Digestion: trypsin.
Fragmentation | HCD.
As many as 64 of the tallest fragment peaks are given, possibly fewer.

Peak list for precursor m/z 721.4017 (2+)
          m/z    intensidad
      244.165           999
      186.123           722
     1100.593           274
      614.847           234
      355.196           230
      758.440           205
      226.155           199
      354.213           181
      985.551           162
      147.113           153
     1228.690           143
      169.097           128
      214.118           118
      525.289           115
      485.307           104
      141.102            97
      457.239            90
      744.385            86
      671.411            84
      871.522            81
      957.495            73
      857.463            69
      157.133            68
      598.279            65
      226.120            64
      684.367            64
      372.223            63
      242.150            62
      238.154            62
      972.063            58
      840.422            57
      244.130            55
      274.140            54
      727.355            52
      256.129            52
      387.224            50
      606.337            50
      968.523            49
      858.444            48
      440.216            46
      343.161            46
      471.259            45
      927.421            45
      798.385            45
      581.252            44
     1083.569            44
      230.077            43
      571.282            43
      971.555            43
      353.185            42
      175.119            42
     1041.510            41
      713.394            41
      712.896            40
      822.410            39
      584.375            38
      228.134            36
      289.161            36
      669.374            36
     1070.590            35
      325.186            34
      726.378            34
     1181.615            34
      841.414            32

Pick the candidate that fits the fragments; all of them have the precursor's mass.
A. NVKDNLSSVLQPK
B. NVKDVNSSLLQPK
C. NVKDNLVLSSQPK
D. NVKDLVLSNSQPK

The answer is A. Ion types: b and y; matched: 17 for A, 12 for B, 14 for C and 10 for D.

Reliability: 99%
Fragment annotation: 147.113 y1; 186.123 a2; 214.118 b2; 226.120 QP internal; 226.155 y2-H2O; 228.134 NL internal; 230.077 DN internal; 242.150 LQ internal; 244.130 KD internal; 244.165 y2; 256.129 SSV-H2O internal; 274.140 SSV internal; 325.186 b3-NH3; 343.161 DNL internal; 354.213 y3-H2O; 355.196 y3-NH3; 372.223 y3; 387.224 LSSV internal; 440.216 b4-NH3; 457.239 b4; 485.307 y4; 571.282 b5; 584.375 y5; 606.337 y11-NH3 2+; 614.847 y11 2+; 671.411 y6; 684.367 b6; 712.896 prec-NH3 2+; 713.394 prec-NH3 2+ isotope; 758.440 y7; 840.422 b8-H2O; 871.522 y8; 957.495 b9; 1070.590 b10; 1083.569 y10-NH3; 1100.593 y10; 1181.615 b11-NH3; 1228.690 y11
Likely co-fragmented peptide: ALQDAGHQVTVLEASDHVGGR, 3+, precursor 720.70. Ions: 175.119 y1; 289.161 y3; 525.289 y5; 798.385 y8; 927.421 y9